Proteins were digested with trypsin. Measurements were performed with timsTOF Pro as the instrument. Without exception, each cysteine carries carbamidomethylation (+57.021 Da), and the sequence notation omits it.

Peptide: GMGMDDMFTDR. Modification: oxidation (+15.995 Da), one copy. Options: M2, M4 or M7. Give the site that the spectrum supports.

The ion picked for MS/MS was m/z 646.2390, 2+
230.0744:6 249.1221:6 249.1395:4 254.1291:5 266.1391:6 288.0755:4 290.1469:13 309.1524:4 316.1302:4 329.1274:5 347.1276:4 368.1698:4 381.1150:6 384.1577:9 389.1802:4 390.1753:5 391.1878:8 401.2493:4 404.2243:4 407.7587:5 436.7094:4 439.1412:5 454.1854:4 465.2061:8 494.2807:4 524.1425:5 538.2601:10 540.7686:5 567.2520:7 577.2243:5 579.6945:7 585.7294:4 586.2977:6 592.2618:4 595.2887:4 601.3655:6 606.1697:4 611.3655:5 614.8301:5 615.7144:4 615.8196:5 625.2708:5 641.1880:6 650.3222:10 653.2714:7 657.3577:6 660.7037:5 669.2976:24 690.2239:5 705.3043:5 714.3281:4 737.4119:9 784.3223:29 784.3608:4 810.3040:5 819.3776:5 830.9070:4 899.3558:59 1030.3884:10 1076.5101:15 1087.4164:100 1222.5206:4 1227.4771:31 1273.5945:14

Answer: M2 (GM(+15.99)GMDDMFTDR). Placement on M2 fits y8 at 1030.3884 and y9 at 1087.4164; placement on M4 does not. The ion evidence from y6 at 784.3223, y7 at 899.3558 and y9 at 1087.4164 matches a modified M2 and not a modification on M7.

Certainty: 0.99
What each peak is:
mz,ion
249.1221,int. FT
290.1469,y2
329.1274,b4-CH4SO
384.1577,y6-NH3^2
391.1878,y3
538.2601,y4
669.2976,y5
784.3223,y6
899.3558,y7
1030.3884,y8
1087.4164,y9